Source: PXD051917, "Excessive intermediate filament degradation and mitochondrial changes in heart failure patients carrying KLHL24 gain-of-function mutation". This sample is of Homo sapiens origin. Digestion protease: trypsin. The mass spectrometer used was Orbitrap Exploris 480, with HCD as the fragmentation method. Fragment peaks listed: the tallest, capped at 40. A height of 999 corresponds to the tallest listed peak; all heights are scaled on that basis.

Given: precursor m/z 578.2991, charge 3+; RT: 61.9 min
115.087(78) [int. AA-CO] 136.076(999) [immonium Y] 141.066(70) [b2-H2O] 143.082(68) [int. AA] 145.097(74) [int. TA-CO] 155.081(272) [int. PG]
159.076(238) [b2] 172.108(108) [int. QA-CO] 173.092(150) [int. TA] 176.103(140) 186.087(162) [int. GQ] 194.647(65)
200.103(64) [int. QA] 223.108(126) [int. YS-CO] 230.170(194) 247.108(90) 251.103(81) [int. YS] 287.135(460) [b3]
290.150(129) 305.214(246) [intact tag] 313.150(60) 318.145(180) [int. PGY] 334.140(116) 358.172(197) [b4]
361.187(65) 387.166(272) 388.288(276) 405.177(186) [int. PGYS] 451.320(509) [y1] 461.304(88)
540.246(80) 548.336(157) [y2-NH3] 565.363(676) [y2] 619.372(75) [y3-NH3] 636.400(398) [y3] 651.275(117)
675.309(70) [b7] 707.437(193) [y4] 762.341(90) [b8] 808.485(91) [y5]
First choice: TGQAPGYSYTAANK(+304.21)
Estimated confidence: 0.99
Competing matches: none in contention
Backbone bonds with an ion: 10 of 13
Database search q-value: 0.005
From protein: Cytochrome c (CYCS, P99999)
Position in protein: 41-54
Protein's organism: Homo sapiens